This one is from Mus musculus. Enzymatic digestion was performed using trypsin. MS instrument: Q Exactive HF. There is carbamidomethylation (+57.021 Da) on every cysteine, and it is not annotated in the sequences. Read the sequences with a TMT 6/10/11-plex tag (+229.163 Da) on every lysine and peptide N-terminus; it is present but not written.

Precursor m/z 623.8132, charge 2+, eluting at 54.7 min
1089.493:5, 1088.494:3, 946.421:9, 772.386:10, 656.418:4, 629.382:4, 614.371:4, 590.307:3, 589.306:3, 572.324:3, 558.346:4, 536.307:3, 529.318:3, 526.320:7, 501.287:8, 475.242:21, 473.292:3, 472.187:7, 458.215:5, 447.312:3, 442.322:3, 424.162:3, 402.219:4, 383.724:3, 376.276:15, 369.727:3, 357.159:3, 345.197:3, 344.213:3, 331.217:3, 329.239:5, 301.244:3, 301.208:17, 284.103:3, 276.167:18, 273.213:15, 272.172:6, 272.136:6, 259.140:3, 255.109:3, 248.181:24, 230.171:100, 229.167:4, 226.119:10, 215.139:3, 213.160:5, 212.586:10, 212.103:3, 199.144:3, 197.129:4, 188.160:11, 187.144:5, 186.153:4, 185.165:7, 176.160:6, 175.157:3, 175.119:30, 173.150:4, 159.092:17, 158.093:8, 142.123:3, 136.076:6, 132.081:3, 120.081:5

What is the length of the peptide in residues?
The peptide is 8 residues long.

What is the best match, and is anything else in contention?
{"APQMDWNR": "95%"}

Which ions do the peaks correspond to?
158.093 -> y1-NH3, 159.092 -> imm. W, 175.119 -> y1, 230.171 -> intact tag, 272.136 -> y2-NH3, 273.213 -> a1, 301.208 -> b1, 357.159 -> internal PQM, 458.215 -> y3-NH3, 472.187 -> internal PQMD, 475.242 -> y3, 526.320 -> b3, 772.386 -> b5, 946.421 -> y7

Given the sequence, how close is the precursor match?
The theoretical value, m/z 623.8136, yields a relative error of -0.7 ppm.

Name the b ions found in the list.
b1, b3 and b5.